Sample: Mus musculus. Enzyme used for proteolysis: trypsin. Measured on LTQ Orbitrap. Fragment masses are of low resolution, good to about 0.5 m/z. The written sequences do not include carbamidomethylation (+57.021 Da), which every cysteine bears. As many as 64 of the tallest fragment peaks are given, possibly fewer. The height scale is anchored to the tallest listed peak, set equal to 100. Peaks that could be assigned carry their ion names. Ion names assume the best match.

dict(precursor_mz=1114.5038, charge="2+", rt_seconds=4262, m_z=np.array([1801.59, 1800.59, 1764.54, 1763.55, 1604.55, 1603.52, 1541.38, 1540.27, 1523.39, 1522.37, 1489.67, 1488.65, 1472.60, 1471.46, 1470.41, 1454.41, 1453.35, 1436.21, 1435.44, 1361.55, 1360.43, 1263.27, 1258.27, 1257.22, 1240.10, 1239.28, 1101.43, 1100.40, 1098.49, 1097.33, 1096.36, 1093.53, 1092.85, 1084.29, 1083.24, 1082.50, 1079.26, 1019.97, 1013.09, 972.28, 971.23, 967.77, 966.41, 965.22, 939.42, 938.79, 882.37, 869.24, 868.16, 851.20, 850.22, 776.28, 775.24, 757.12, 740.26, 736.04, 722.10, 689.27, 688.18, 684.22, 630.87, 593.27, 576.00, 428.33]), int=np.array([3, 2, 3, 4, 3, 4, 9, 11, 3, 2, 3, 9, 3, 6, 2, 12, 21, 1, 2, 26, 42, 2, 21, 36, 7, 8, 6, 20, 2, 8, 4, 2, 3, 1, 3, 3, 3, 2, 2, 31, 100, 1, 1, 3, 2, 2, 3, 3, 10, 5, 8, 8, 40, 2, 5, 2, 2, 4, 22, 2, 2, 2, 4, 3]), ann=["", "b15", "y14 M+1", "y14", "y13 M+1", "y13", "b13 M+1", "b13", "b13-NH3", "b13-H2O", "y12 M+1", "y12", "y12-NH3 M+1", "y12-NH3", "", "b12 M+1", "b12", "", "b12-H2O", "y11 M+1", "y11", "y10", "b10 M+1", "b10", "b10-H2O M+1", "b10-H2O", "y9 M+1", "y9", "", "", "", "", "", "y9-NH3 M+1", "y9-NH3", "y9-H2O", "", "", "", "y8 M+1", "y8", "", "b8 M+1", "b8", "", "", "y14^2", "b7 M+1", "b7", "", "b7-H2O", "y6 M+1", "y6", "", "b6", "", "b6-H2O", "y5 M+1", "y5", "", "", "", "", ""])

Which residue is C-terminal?
R = arginine.

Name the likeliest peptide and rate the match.
GFFICDQPYEPVSPYSCR(+6.02) 99%

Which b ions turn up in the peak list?
b6, b7, b8, b10, b12, b13 and b15.

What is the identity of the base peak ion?
m/z 971.23 is assigned as y8, that is, the last 8 residues (PVSPYSCR), charge 1+.

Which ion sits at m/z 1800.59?
The ion at m/z 1800.59 is b15, corresponding to the first 15 residues (GFFICDQPYEPVSPY), charge 1+.

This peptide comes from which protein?
Bifunctional glutamate/proline--tRNA ligase (Eprs1, Q8CGC7), residues 676 to 693.